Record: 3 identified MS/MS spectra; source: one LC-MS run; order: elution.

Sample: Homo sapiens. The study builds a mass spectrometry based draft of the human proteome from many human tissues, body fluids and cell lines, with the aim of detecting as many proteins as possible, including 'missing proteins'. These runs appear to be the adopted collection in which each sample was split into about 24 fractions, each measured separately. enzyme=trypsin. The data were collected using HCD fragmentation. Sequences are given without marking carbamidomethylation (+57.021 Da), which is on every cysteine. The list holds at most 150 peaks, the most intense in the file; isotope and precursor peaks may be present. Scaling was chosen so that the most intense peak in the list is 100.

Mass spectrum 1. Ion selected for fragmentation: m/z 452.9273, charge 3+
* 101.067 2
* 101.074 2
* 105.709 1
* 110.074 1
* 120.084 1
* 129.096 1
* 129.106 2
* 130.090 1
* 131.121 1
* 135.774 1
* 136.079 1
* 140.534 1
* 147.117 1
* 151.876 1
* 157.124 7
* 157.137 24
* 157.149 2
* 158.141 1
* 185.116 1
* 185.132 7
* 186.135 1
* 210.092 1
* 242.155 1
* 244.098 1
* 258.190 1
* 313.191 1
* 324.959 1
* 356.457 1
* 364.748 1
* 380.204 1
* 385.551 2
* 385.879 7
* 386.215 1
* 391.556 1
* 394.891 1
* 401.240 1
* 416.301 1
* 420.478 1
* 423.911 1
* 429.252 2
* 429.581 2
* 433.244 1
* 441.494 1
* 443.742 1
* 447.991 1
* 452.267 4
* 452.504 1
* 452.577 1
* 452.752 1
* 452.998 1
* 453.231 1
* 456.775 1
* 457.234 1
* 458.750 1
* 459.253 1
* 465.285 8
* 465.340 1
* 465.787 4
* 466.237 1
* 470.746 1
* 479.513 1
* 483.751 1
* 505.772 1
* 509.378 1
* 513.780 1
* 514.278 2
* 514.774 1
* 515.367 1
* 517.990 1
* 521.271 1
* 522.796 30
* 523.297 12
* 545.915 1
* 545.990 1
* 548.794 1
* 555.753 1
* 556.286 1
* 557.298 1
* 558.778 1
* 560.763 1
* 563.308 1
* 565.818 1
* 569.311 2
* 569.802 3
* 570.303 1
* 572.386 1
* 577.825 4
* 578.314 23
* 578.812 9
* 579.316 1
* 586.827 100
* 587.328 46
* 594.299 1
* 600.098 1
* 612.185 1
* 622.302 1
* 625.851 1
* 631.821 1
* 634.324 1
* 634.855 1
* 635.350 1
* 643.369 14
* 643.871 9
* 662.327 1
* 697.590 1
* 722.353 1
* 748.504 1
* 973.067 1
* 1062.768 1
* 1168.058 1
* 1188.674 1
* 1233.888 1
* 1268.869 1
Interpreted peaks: y6++ (364.75), y10+++ (391.56), y3 (416.30), y11+++ (429.25), y8-NH3++ (456.78), y8++ (465.29), y8++ isotope (465.79), y4 (515.37), y9++ (522.80), y9++ isotope (523.30), y5 (572.39), y10-H2O++ (577.83), y10-NH3++ (578.31), y10-NH3++ isotope (578.81), y10-NH3++ 2nd isotope (579.32), y10++ (586.83), y10++ isotope (587.33), y11-NH3++ (634.86), y11++ (643.37), y11++ isotope (643.87)
Top candidate: ALQDSNRGVRLK
Confidence: fairly high, 90%
Chemical formula: C56H101N21O18 | Theoretical neutral mass: 1355.7633 Da | Precursor error: -2.4 ppm | From protein: Stalled ribosome sensor GCN1 (GCN1, Q92616)

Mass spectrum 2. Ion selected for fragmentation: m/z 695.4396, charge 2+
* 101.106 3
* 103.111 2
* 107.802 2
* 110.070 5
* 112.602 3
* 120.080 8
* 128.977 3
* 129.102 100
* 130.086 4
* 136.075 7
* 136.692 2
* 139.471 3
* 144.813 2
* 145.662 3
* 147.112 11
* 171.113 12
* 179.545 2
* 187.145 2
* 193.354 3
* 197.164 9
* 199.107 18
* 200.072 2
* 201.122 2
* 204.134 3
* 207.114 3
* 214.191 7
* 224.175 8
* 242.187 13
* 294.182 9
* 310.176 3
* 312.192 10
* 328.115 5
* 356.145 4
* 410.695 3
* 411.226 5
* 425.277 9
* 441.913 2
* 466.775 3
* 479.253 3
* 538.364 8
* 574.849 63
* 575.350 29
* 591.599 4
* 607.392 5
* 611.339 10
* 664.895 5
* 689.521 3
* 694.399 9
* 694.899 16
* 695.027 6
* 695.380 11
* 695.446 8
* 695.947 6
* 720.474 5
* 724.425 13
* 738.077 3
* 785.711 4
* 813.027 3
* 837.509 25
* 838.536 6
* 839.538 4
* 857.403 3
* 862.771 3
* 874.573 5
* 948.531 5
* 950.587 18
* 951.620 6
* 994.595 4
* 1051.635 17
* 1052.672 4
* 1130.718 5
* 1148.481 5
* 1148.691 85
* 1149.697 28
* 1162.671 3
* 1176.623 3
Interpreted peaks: a1 (101.11), y1-H2O (129.10), y1-NH3 (130.09), imm Y (136.08), y1 (147.11), internal PT-CO (171.11), internal PT (199.11), internal LS (201.12), a2 (214.19), b2-H2O (224.18), b2 (242.19), internal IPT-H2O (294.18), y2 (310.18), internal IPT (312.19), y3 (411.23), b8-NH3++ (425.28), y10++ (574.85), y10++ isotope (575.35), y5 (611.34), y6 (724.43), y7 (837.51), y8 (950.59), y9 (1051.64), y10 (1148.69), y10 isotope (1149.70)
Top candidate: KIPTIILSITYK
Confidence: high, 99%
Chemical formula: C67H116N14O17 | Theoretical neutral mass: 1388.8643 Da | Precursor error: +0.3 ppm | From protein: Ankyrin repeat and SAM domain-containing protein 1A (ANKS1A, Q92625)

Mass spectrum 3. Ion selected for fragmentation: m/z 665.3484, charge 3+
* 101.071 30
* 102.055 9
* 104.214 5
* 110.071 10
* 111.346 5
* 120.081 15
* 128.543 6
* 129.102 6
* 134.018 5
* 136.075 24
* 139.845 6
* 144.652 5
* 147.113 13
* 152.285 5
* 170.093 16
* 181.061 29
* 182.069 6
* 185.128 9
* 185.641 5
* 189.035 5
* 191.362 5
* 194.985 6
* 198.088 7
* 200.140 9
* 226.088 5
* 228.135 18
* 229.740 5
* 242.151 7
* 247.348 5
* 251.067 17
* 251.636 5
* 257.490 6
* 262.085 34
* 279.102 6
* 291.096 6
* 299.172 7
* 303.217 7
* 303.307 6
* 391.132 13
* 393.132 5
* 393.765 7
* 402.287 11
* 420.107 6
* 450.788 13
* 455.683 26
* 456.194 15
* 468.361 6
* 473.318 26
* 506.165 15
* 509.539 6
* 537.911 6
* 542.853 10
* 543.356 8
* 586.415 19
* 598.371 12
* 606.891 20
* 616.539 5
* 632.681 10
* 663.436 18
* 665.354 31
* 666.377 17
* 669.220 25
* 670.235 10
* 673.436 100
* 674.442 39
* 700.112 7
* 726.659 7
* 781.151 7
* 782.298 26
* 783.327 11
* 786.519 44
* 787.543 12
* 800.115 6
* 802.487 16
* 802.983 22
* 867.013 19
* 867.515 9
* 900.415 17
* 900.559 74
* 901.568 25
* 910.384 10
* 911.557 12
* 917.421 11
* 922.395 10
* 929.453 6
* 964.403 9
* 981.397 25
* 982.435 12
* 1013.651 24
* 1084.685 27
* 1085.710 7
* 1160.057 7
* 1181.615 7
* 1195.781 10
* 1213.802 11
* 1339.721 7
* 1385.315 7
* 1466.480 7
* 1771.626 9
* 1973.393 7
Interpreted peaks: imm Q (101.07), imm E (102.06), y1-H2O (129.10), imm Y (136.08), y1 (147.11), internal AL (185.13), b2-CH4SO (198.09), internal LN-CO (200.14), internal LN (228.14), internal LQ (242.15), b2 (262.09), internal ALN (299.17), y2 (303.22), b3 (391.13), y7++ (393.77), y3 (402.29), y8++ (450.79), y4 (473.32), b4 (506.17), y10++ (542.85), y10++ isotope (543.36), y5 (586.42), y11-NH3++ (598.37), p+++ (665.35), b5 (669.22), y6 (673.44), y6 isotope (674.44), b6 (782.30), y7 (786.52), y8 (900.56), y8 isotope (901.57), b8 (981.40), y9 (1013.65), y10 (1084.69)
Top candidate: NM[Oxidation]EDYLQALNISLAVRK
Confidence: high, 98%
Chemical formula: C86H144N24O28S | Theoretical neutral mass: 1993.0303 Da | Precursor error: -3.5 ppm | From protein: Retinol-binding protein 5 (RBP5, P82980)